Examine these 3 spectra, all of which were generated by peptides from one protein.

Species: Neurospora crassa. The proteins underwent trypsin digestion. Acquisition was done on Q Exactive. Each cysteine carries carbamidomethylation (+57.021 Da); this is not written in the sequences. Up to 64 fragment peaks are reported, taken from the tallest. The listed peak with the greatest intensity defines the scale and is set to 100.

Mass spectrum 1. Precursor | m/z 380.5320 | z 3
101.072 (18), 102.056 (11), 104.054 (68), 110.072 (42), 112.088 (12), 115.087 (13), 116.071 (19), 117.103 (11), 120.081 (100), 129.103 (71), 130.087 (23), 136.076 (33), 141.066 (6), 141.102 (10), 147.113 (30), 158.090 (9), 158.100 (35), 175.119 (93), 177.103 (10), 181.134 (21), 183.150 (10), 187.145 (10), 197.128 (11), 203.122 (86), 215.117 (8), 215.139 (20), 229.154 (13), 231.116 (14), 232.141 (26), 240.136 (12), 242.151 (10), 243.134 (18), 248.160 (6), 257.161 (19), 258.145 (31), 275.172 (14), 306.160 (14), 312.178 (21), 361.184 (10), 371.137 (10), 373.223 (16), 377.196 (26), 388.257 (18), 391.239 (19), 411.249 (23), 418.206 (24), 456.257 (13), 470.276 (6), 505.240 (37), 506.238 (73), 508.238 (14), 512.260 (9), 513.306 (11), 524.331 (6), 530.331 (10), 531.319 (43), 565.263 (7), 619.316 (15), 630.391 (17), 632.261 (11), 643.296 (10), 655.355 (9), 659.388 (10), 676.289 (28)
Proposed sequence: KYVPFSGEGR
Reliability: very high, 99%
Fragment annotation: y1 at 175.119, y2 at 232.141, y3 at 361.184, y4 at 418.206, y5 at 505.240, b3 at 391.239, y1-NH3 at 158.090, y2-NH3 at 215.117, b3-H2O at 373.223, b4-H2O at 470.276, Imm-E at 102.056, Imm-R-NH3 at 112.088, Imm-F at 120.081, Imm-Y at 136.076

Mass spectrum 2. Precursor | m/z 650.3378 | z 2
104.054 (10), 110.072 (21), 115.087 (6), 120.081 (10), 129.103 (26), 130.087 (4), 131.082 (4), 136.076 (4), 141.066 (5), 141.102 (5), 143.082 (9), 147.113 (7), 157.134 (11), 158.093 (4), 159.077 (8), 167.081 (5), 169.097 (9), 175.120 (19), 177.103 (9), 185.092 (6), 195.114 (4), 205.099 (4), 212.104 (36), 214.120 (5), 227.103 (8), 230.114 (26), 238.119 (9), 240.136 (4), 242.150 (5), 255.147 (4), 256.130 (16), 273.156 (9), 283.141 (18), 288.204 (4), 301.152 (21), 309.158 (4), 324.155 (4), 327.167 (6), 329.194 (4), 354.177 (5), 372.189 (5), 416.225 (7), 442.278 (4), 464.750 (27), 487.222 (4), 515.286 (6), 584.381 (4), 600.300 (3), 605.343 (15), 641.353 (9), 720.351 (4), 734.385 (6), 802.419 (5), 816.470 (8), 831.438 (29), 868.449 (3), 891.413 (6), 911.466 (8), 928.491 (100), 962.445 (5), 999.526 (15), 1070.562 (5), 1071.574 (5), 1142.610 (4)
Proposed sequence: ASAAAPPEYIGPR
Reliability: very high, 99%
Fragment annotation: y1 at 175.120, y3 at 329.194, y4 at 442.278, y5 at 605.343, y6 at 734.385, y7 at 831.438, y7++ at 416.225, y8 at 928.491, y8++ at 464.750, y9 at 999.526, y10 at 1070.562, b2 at 159.077, b3 at 230.114, b4 at 301.152, b5 at 372.189, y1-NH3 at 158.093, y2-NH3 at 255.147, y8-NH3 at 911.466, b2-H2O at 141.066, b3-H2O at 212.104, b4-H2O at 283.141, b5-H2O at 354.177, a2 at 131.082, a4 at 273.156, int. AA-CO at 115.087, int. AP-CO at 141.102, int. AA at 143.082, int. AP at 169.097, int. PP at 195.114, int. AAA at 214.120, int. PE at 227.103, int. AAP at 240.136, int. PPE at 324.155, int. PPEY at 487.222, int. PPEYI at 600.300, Imm-Y at 136.076, y10 isotope at 1071.574

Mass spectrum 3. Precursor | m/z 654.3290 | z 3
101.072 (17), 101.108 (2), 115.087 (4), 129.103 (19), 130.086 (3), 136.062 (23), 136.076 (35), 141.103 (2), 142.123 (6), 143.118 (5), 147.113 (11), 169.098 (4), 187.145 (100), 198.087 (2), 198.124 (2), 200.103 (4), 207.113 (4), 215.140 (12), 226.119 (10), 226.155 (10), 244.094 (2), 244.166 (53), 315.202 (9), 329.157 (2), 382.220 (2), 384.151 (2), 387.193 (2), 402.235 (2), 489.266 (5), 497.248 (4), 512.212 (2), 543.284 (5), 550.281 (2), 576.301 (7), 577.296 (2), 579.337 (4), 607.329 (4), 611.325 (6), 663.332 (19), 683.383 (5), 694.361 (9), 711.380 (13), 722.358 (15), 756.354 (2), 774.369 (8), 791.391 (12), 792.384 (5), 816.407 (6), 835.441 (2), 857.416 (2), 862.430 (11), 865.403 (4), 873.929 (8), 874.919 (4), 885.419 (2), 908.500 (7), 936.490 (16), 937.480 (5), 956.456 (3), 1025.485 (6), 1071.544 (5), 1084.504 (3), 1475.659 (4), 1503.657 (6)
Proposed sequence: TLDGRPAPQYAQSSSSAPK
Reliability: very high, 99%
Fragment annotation: y1 at 147.113, y2 at 244.166, y3 at 315.202, y4 at 402.235, y5 at 489.266, y6 at 576.301, y7 at 663.332, y8 at 791.391, y9 at 862.430, y10 at 1025.485, y16++ at 816.407, y17++ at 873.929, b2 at 215.140, b4 at 387.193, b5 at 543.284, b7 at 711.380, b9 at 936.490, b10++ at 550.281, y1-H2O at 129.103, y1-NH3 at 130.086, y2-H2O at 226.155, y8-NH3 at 774.369, y17-NH3++ at 865.403, b7-NH3 at 694.361, b11-NH3++ at 577.296, a2 at 187.145, a7 at 683.383, a9 at 908.500, int. PA-CO at 141.103, int. PA at 169.098, int. PQ-CO at 198.124, int. AQ at 200.103, int. PQ at 226.119, int. DGR at 329.157, int. GRPA at 382.220, Imm-Q at 101.072, Imm-K at 101.108, Imm-Y at 136.076

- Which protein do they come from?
  SEP-domain-containing protein (NCU01100, Q1K877).

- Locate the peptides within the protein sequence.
  ASAAAPPEYIGPR (60-72), TLDGRPAPQYAQSSSSAPK (73-91), KYVPFSGEGR (298-307).

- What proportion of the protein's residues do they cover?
  10% (42 of 433 residues).